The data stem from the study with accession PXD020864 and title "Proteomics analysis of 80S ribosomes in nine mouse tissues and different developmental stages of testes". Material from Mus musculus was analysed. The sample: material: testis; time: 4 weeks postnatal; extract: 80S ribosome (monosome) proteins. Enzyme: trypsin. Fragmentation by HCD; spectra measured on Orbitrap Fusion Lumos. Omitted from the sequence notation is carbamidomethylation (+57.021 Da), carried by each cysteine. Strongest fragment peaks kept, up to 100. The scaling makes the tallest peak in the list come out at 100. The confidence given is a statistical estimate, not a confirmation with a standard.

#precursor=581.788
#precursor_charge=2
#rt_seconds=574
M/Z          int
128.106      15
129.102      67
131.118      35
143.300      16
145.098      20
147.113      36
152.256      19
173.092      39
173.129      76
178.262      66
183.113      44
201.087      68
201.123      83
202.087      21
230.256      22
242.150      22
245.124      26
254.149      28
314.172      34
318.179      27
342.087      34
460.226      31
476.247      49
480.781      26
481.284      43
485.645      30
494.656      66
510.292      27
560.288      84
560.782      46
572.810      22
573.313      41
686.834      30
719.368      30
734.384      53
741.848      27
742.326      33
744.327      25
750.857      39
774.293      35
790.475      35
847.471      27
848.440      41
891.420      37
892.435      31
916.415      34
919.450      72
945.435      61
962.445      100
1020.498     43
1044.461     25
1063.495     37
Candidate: VTAEDK(+43.01)GTGNK
Confidence in the match: likely
Explained peaks: y1-H2O = 129.10, y1 = 147.11, a2 = 173.13, b2-H2O = 183.11, b2 = 201.12, b3-H2O = 254.15, y3 = 318.18, y5 = 476.25, y8 = 891.42, y9-NH3 = 945.44, y9 = 962.45, y10 = 1063.50